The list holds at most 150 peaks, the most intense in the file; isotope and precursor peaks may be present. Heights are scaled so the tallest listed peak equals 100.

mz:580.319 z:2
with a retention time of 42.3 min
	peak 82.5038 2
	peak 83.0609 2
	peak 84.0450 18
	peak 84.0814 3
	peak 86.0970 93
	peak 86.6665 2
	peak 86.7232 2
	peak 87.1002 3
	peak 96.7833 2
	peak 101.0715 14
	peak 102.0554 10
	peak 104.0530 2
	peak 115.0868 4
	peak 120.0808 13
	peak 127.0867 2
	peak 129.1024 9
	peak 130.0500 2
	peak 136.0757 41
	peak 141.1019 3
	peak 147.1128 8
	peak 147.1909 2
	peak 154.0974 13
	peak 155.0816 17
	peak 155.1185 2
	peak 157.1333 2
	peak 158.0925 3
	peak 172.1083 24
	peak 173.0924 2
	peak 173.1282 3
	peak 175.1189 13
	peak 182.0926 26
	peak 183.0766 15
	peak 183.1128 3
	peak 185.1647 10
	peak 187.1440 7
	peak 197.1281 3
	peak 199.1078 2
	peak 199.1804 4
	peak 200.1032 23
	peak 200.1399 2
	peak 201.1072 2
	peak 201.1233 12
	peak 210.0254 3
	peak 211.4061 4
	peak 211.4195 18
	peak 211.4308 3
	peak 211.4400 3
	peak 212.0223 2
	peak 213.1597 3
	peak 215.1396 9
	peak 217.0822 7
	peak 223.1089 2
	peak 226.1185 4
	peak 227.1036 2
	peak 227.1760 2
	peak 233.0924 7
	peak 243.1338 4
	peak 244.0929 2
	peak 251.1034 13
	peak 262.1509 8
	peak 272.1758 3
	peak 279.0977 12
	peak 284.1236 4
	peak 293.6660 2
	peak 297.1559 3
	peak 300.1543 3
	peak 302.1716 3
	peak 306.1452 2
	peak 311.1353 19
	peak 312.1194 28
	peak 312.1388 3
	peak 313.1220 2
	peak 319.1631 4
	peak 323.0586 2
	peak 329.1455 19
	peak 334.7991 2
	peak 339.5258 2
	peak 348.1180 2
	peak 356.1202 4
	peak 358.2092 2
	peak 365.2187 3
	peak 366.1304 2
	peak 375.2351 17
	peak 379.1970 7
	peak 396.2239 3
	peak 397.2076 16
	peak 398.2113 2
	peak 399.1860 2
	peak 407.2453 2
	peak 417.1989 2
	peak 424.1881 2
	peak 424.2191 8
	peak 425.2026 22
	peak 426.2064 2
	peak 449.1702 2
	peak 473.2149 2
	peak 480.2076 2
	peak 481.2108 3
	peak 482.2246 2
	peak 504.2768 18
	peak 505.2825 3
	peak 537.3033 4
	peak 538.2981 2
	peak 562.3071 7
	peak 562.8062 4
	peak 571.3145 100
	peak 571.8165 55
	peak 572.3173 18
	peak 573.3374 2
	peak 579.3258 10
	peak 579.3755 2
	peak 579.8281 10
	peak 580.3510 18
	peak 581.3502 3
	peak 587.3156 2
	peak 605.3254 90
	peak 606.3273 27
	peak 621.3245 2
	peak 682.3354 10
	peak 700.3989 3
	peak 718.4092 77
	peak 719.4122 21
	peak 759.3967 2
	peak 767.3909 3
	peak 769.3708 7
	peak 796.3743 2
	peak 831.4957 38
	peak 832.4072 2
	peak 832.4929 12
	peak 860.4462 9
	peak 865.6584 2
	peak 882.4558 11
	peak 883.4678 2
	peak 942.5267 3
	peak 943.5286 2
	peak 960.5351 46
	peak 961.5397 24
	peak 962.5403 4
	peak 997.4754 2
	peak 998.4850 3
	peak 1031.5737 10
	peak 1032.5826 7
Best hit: QAELLTELSR (confidence 99%)
Theoretical neutral mass: 1158.6245 Da
Backbone bonds with an ion: 9 of 9
Taxon: Synechocystis sp.
Observed mass: 1158.623 Da
Explained peaks:
  84.0450 immonium E-H2O
  86.0970 immonium L/I
  87.1002 immonium L/I 13C
  101.0715 a(1)+
  102.0554 immonium E
  158.0925 y(1)-NH3+
  172.1083 a(2)+
  173.1282 int LS-CO
  175.1189 y(1)+
  182.0926 b(2)-H2O+
  183.0766 b(2)-NH3+
  183.1128 int LS-H2O
  187.1440 int LT-CO
  197.1281 int LT-H2O
  199.1804 int LL-CO
  200.1032 b(2)+
  201.1072 b(2)+ 13C
  201.1233 int LS
  215.1396 int LT
  227.1760 int LL
  243.1338 int EL
  262.1509 y(2)+
  311.1353 b(3)-H2O+
  312.1194 b(3)-NH3+
  312.1388 b(3)-H2O+ 13C
  313.1220 b(3)-NH3+ 13C
  329.1455 b(3)+
  358.2092 y(3)-NH3+
  375.2351 y(3)+
  407.2453 y(7)-H2O++
  424.2191 b(4)-H2O+
  425.2026 b(4)-NH3+
  426.2064 b(4)-NH3+ 13C
  504.2768 y(4)+
  505.2825 y(4)+ 13C
  537.3033 b(5)-H2O+
  571.3145 prec-H2O++
  571.8165 prec-H2O++ 13C
  572.3173 prec-H2O++ 13C2
  587.3156 y(5)-H2O+
  605.3254 y(5)+
  606.3273 y(5)+ 13C
  700.3989 y(6)-H2O+
  718.4092 y(6)+
  719.4122 y(6)+ 13C
  767.3909 b(7)-H2O+
  831.4957 y(7)+
  832.4929 y(7)+ 13C
  942.5267 y(8)-H2O+
  943.5286 y(8)-H2O+ 13C
  960.5351 y(8)+
  961.5397 y(8)+ 13C
  962.5403 y(8)+ 13C2
  1031.5737 y(9)+
  1032.5826 y(9)+ 13C
Likely interfering peptide: YDLSSIYGDK, 2+, precursor 580.78. Ions: y(1)+ 147.1128, b(2)+ 279.0977, y(3)+ 319.1631, y(4)+ 482.2246, y(7)+ 769.3708, y(8)+ 882.4558

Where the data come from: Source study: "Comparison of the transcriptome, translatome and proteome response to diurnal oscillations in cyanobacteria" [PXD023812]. The sample was sourced from Synechocystis sp. PCC 6803 substr. GT-I. Sample details: strain: PCC 6803 substrain GT-I; material: cells; medium: BG-11; setting: turbidostat photobioreactor, artificial day-night light regime, 7% CO2. The protein sample was treated with trypsin for digestion. Instrument and fragmentation method: Q Exactive HF, HCD.